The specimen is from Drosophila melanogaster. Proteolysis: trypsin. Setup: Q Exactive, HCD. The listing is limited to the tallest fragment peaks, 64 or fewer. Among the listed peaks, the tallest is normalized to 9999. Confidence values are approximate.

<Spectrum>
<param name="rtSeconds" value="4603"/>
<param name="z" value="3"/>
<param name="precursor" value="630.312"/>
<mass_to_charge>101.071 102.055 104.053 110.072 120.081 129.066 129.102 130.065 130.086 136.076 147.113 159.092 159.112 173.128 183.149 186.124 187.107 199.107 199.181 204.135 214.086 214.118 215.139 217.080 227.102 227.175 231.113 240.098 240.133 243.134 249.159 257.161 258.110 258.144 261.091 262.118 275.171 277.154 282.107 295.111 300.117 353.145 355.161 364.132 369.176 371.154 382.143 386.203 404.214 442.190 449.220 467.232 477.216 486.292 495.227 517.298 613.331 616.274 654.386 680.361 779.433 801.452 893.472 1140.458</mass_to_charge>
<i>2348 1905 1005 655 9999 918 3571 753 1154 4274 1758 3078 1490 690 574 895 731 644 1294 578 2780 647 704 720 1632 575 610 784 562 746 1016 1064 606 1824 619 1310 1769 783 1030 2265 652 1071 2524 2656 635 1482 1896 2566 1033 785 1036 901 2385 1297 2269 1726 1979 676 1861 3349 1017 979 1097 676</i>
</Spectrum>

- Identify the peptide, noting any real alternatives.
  {"FM[Oxidation]SIPEQFNVYLEQK": "confident"}

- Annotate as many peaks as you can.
  101.071 = imm. Q, 102.055 = imm. E, 104.053 = imm. M, 120.081 = imm. F, 129.102 = y1-18, 130.086 = y1-17, 136.076 = imm. Y, 147.113 = y1, 186.124 = int NV-28, 199.107 = int PE-28, 214.118 = int NV, 215.139 = int LE-28, 227.102 = int PE, 231.113 = b2-64, 240.098 = int EQ-18, 243.134 = int LE, 249.159 = int YL-28, 257.161 = y2-18, 258.110 = int EQ, 258.144 = y2-17, 262.118 = int FN, 275.171 = y2, 277.154 = int YL, 295.111 = b2, 355.161 = int PEQ, 364.132 = b3-18, 382.143 = b3, 386.203 = y3-18, 404.214 = y3, 467.232 = a4, 477.216 = b4-18, 495.227 = b4, 517.298 = y4, 616.274 = int PEQFN, 680.361 = y5, 779.433 = y6, 893.472 = y7

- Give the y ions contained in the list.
  y1, y2, y3, y4, y5, y6 and y7.

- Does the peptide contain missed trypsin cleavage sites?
  No missed cleavages.